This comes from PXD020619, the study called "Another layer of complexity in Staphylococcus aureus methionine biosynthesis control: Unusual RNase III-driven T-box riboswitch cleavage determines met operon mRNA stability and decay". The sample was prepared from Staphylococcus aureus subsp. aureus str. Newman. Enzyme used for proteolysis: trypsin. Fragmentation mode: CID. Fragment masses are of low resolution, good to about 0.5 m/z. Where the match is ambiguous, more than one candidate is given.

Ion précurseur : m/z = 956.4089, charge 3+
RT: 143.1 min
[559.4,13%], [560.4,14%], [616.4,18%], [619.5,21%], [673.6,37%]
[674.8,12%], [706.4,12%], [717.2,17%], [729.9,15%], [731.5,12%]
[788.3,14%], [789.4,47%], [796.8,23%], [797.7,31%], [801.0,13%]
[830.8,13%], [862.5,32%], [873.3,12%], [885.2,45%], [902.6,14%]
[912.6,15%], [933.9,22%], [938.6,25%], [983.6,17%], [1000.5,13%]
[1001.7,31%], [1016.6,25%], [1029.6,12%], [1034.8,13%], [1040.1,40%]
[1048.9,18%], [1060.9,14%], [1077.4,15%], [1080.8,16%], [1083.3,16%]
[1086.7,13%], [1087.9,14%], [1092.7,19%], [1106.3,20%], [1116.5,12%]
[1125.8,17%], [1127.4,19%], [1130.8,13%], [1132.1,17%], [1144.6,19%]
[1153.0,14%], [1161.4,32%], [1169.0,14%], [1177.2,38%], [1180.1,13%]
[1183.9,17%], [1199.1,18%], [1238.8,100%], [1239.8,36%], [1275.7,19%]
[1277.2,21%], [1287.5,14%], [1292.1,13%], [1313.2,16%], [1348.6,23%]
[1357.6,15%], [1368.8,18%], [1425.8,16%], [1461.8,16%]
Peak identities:
mz,ion
789.4,y6
1016.6,y8 +NI
1144.6,y9 +Q
1275.7,y10 +M
1086.7,b9
1348.6,b11 +FD
1461.8,b12 +I
731.5,b12^2+
862.5,b14^2+ +MM
983.6,b16^2+ +QN
1040.1,b17^2+ +I
1169.0,b19^2+ +EE
1277.2,b21^2+ +DT
Best match: DYQNEGHELFDIMMQNIEEDTC[Carbamidomethyl]K[Label:13C(6)15N(2)]
How sure: near certain, 99%
Elemental formula: C113[13C]6H179N29[15N]2O45S3
Backbone bonds with an ion: 10 of 22
Taxon: Staphylococcus aureus
Precursor neutral mass: 2866.205 Da
Order not shown by the fragments: D1-L9, F10-D11, D20-T21, C22-K23